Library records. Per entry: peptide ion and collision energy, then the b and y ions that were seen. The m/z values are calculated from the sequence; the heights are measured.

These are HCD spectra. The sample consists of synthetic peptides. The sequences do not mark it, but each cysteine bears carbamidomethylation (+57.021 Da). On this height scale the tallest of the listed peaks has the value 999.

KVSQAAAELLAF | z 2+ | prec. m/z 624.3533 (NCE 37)
[166.086]=759 <y1>
[228.171]=15 <b2>
[237.123]=373 <y2>
[293.171]=47 <b6 2+>
[315.203]=16 <b3>
[328.690]=43 <b7 2+>
[350.207]=13 <y3>
[393.211]=69 <b8 2+>
[443.261]=29 <b4>
[449.753]=14 <b9 2+>
[514.298]=94 <b5>
[585.336]=184 <b6>
[656.373]=252 <b7>
[785.415]=999 <b8>
[898.499]=817 <b9>
[1011.583]=92 <b10>
[1082.620]=19 <b11>

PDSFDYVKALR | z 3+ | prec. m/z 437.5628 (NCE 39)
[175.119]=537 <y1>
[213.087]=223 <b2>
[244.171]=63 <y4 2+>
[288.203]=130 <y2>
[293.705]=18 <y5 2+>
[300.119]=147 <b3>
[359.240]=574 <y3>
[375.237]=110 <y6 2+>
[432.751]=83 <y7 2+>
[447.187]=18 <b4>
[487.335]=999 <y4>
[506.285]=71 <y8 2+>
[549.801]=36 <y9 2+>
[562.214]=220 <b5>
[586.404]=469 <y5>
[749.467]=352 <y6>
[864.494]=412 <y7>
[1011.562]=68 <y8>

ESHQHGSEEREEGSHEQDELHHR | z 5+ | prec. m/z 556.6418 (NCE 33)
[156.593]=90 <y2 2+>
[175.119]=740 <y1>
[217.082]=89 <b2>
[225.122]=710 <y3 2+>
[281.664]=547 <y4 2+>
[310.133]=72 <b5 2+>
[312.178]=999 <y2>
[346.185]=291 <y5 2+>
[354.141]=236 <b3>
[400.855]=242 <y9 3+>
[403.699]=107 <y6 2+>
[429.866]=52 <y10 3+>
[448.873]=155 <y11 3+>
[449.237]=793 <y3>
[467.728]=140 <y7 2+>
[482.199]=134 <b4>
[491.887]=92 <y12 3+>
[498.206]=47 <b13 3+>
[532.249]=418 <y8 2+>
[562.321]=316 <y4>
[572.903]=59 <b15 3+>
[600.779]=62 <y9 2+>
[615.918]=113 <b16 3+>
[619.258]=53 <b5>
[629.949]=189 <y15 3+>
[672.806]=63 <y11 2+>
[672.963]=65 <y16 3+>
[696.946]=211 <b18 3+>
[701.974]=125 <y17 3+>
[718.295]=68 <b12 2+>
[720.981]=559 <y18 3+>
[739.960]=193 <b19 3+>
[766.667]=159 <y19 3+>
[790.322]=112 <b14 2+>
[806.390]=198 <y6>
[934.449]=148 <y7>

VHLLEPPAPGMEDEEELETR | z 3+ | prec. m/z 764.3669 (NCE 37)
[175.119]=286 <y1>
[237.135]=867 <b2>
[276.167]=482 <y2>
[345.203]=200 <b6 2+>
[350.219]=954 <b3>
[463.303]=324 <b4>
[518.293]=431 <y4>
[592.345]=999 <b5>
[647.336]=229 <y5>
[689.398]=196 <b6>
[717.806]=298 <y12 2+>
[758.361]=219 <b14 2+>
[776.378]=410 <y6>
[857.488]=307 <b8>
[905.421]=472 <y7>
[1020.448]=583 <y8>
[1149.491]=340 <y9>
[1337.553]=401 <y11>
[1434.605]=381 <y12>

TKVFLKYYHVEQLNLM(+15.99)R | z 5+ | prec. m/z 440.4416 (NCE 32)
[175.119]=999 <y1>
[218.123]=177 <y3 2+>
[230.150]=599 <b2>
[294.181]=163 <b7 3+>
[322.154]=777 <y2>
[329.218]=325 <b3>
[394.222]=60 <b9 3+>
[435.238]=659 <y3>
[440.768]=245 <b7 2+>
[470.259]=335 <b11 3+>
[512.945]=322 <b12 3+>
[549.281]=244 <y4>
[589.371]=153 <b5>
[590.829]=544 <b9 2+>
[626.349]=160 <b15 3+>
[640.364]=258 <b10 2+>
[704.885]=509 <b11 2+>
[768.914]=294 <b12 2+>